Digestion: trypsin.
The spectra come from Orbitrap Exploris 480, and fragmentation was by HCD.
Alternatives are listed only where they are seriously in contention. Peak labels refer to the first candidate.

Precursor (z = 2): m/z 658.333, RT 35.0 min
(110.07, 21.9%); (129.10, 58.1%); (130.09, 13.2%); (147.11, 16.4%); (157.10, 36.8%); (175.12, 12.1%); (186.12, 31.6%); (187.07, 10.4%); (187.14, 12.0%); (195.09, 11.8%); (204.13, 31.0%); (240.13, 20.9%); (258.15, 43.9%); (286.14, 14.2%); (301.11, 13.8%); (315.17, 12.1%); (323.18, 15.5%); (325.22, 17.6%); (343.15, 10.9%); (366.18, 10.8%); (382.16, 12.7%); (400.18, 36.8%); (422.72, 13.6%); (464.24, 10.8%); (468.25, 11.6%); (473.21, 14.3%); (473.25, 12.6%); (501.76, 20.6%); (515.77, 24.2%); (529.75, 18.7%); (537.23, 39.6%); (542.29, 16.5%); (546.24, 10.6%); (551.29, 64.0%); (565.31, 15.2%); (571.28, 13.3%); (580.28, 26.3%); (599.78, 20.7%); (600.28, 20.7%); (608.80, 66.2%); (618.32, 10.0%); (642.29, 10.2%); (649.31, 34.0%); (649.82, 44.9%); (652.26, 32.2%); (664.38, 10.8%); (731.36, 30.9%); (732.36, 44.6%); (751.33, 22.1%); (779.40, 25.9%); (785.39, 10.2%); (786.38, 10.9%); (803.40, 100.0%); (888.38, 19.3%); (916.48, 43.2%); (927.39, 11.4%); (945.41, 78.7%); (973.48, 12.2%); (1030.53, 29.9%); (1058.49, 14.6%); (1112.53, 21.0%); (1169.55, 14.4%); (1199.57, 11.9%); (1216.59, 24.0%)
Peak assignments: y_1 = 147.11 | y_2 = 204.13 | y_5 = 618.32 | y_6 = 732.36 | y_7 = 803.40 | y_8 = 916.48 | y_9 = 1030.53 | y_9++ = 515.77 | y_10++ = 580.28 | y_11 = 1216.59 | y_11++ = 608.80 | b_2 = 157.10 | b_3 = 286.14 | b_4 = 400.18 | b_10 = 1112.53 | b_11 = 1169.55 | y_1-NH3 = 130.09 | y_2-H2O = 186.12 | y_3-H2O = 315.17 | y_7-H2O = 785.39 | y_7-NH3 = 786.38 | y_10-H2O++ = 571.28 | y_11-NH3 = 1199.57 | y_11-NH3++ = 600.28 | a_2 = 129.10 | a_3 = 258.15 | p-NH3++ = 649.82 | GE internal = 187.07 | GEN internal = 301.11
Sequence: VGENLANREEGK (near certain, 99%)
Molecular formula: C53H90N18O21
Calculated mass: 1314.6528 Da
Explained intensity: 54%
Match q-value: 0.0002
Observed mass: 1314.651 Da
Order not shown by the fragments: R8-E10